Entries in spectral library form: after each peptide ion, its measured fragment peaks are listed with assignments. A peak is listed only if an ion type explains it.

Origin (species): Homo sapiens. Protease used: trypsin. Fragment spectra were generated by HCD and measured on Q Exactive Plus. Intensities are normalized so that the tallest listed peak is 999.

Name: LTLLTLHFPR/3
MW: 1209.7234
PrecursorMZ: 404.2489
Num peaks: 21
110.071 195 Imm-H
120.081 372 Imm-F
175.118 157 y1
187.144 999 a2
197.128 155 b2-H2O
215.139 465 b2
255.146 50 y2-NH3
272.172 263 y2
278.652 314 y4++
310.213 98 b3-H2O
328.222 116 b3
335.193 95 y5++
352.198 65 int. TLH
385.719 139 y6++
419.238 346 y3
442.260 187 y7++
498.804 73 y8++
556.299 543 y4
669.383 309 y5
770.430 630 y6
883.512 366 y7
How sure: firm

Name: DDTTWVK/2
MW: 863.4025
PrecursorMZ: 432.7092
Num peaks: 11
129.102 999 y1-H2O
130.086 457 y1-NH3
147.113 816 y1
159.092 308 Imm-W
203.066 277 a2
231.061 185 b2
246.181 293 y2
371.170 177 int. TTW-H2O
389.181 75 int. TTW
533.307 179 y4
634.356 240 y5
How sure: good

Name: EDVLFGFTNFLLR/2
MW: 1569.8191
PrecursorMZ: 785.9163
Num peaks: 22
102.056 69 a1
120.081 661 Imm-F
175.118 334 y1
185.164 164 int. VL-CO
199.180 123 int. LL-CO
213.160 107 int. VL
217.081 68 a2
227.066 122 b2-H2O
227.175 160 int. LL
233.165 100 int. LF-CO
245.076 710 b2
261.159 176 int. LF
288.203 72 y2
316.152 62 a3
326.134 122 b3-H2O
344.144 443 b3
375.201 79 int. NFL
763.440 262 y6
910.510 237 y7
967.533 999 y8
1114.603 732 y9
1227.676 231 y10
How sure: firm

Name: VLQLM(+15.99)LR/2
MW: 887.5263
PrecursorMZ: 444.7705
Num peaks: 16
101.071 241 Imm-Q
175.119 225 y1
185.165 909 a2
213.159 202 b2
271.177 45 y2-NH3
288.202 120 y2
341.219 56 b3
371.240 73 y3-CH4SO
435.236 117 y3
484.323 330 y4-CH4SO
548.322 419 y4
612.382 999 y5-CH4SO
659.354 111 y5-NH3
676.380 648 y5
725.467 203 y6-CH4SO
789.465 115 y6
How sure: firm

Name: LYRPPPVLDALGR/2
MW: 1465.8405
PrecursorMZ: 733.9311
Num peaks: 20
112.087 188 Imm-R-NH3
136.075 419 Imm-Y
157.108 88 y1-H2O
158.093 76 y1-NH3
175.119 371 y1
249.160 198 a2
277.155 88 b2
405.259 155 a3
416.261 650 y4
433.255 741 b3
469.280 108 y9++
517.803 249 y10++
526.300 73 b9++
587.338 91 y11-NH3++
725.417 69 precursor-NH3++
840.490 85 y8
937.555 136 y9
1034.597 999 y10
1051.595 391 b9
1122.618 75 b10
How sure: firm

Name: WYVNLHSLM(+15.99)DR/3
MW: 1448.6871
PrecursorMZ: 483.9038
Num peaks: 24
110.071 961 Imm-H
136.076 445 Imm-Y
159.091 999 Imm-W
175.119 574 y1
290.145 72 y2
322.155 196 a2
355.684 108 y6-CH4SO++
365.191 72 int. NLH
377.181 176 int. YVN
378.676 85 y6-H2O++
387.681 262 y6++
486.266 97 y4-CH4SO
518.780 70 y9-CH4SO++
546.230 104 b4-NH3
550.778 72 y9++
551.278 84 y9++ 13C
573.298 533 y5-CH4SO
632.310 102 y10++
637.296 374 y5
710.357 342 y6-CH4SO
774.356 253 y6
823.440 78 y7-CH4SO
937.485 168 y8-CH4SO
1001.481 87 y8
How sure: firm